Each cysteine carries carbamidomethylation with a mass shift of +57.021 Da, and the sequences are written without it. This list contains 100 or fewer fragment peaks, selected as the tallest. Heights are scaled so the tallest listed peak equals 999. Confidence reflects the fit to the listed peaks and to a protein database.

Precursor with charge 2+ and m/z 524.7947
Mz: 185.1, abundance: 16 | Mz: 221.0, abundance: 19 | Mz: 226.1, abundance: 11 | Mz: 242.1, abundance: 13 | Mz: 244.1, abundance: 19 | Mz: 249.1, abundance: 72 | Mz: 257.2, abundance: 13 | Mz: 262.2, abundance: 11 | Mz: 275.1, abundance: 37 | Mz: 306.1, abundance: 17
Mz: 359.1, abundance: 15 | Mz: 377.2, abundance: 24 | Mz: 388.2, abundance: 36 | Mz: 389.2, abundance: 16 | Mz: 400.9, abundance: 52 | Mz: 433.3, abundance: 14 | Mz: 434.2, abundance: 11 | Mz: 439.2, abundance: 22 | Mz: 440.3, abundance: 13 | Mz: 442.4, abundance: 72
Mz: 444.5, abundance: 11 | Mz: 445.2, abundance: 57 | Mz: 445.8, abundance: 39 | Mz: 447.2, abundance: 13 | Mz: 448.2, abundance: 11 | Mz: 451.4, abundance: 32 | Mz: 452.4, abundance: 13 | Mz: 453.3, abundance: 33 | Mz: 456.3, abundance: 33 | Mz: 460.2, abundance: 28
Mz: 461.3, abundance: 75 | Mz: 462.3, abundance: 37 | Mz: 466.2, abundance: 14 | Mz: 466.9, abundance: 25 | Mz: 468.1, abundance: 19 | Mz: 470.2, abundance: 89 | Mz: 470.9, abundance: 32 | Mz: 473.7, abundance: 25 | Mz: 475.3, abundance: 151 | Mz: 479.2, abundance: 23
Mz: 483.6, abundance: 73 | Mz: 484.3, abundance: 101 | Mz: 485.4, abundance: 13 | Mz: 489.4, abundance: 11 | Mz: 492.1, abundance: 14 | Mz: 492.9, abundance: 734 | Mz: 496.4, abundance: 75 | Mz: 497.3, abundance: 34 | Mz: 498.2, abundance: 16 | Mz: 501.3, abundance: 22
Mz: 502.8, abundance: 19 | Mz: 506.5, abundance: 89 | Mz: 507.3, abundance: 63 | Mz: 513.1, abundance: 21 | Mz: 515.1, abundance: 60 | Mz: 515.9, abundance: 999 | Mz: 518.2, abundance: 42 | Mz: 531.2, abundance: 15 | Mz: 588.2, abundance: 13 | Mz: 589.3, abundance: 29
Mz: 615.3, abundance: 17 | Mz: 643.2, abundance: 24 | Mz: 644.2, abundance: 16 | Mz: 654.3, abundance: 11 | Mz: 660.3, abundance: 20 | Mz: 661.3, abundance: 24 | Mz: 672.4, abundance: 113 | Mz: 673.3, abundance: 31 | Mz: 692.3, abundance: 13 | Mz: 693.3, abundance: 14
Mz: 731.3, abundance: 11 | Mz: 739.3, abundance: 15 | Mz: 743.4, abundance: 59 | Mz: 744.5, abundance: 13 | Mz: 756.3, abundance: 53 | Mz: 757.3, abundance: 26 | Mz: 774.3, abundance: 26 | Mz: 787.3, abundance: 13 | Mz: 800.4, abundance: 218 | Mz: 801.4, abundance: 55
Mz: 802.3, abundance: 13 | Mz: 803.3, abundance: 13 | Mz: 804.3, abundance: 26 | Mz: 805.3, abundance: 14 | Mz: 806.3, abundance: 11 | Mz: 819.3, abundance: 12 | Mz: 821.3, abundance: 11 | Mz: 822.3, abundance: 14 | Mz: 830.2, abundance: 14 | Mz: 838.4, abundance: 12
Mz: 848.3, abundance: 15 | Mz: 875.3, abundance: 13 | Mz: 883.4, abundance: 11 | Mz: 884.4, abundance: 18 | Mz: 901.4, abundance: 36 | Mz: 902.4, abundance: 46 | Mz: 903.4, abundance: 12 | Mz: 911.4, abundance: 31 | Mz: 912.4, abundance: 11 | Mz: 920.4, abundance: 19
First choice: M(ox)TGAGNILKK 0.99
PTMs: oxidation on M1 | Theoretical neutral mass: 1047.5747 Da | Share of listed intensity explained: 42% | Bond coverage: 8 of 9
Peaks accounted for: 249.1: b2 | 275.1: y2 | 377.2: b4 | 388.2: y3 | 484.3: y4-NH3 | 485.4: y4-NH3 M+1 | 501.3: y4 | 515.9: precursor-H2O²⁺ | 643.2: b7-H2O | 661.3: b7 | 672.4: y6 | 673.3: y6 M+1 | 743.4: y7 | 744.5: y7 M+1 | 756.3: b8-H2O | 774.3: b8 | 800.4: y8 | 801.4: y8 M+1 | 901.4: y9 | 902.4: b9 | 903.4: b9 M+1

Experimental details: The sample: run type: standard; material: synthetic tryptic peptide pool. Spectra from Orbitrap Fusion ETD, fragmentation method CID. The fragment scans are low resolution (about ±0.5 m/z). These are synthetic peptides, not a digest.